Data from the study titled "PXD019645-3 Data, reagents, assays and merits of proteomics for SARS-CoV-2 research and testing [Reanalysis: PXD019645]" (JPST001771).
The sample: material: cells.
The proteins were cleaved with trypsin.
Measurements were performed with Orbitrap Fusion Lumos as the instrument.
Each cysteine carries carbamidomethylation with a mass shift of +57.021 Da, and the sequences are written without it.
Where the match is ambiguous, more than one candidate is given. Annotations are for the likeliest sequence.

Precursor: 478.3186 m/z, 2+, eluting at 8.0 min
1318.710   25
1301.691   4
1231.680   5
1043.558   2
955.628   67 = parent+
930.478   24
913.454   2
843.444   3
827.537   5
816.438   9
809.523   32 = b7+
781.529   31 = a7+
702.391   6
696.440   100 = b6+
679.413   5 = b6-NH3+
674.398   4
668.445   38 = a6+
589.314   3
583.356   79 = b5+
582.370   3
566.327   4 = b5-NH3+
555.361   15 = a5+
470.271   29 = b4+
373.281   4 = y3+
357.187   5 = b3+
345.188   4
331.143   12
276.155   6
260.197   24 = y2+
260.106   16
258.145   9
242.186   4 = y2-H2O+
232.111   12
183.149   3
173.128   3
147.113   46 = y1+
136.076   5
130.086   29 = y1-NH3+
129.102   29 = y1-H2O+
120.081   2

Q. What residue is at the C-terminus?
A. Residue: lysine (K).

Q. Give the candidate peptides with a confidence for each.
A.
- RAELILLK: near certain, 99%

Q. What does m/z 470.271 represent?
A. The ion b4+ accounts for m/z 470.271: the first 4 residues (RAEL), charge 1+.

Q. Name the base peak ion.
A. The signal at m/z 696.440 is annotated b6+: the first 6 residues (RAELIL), charge 1+.

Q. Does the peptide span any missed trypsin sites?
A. 1, located after R1.

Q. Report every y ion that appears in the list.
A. y1, y2 and y3.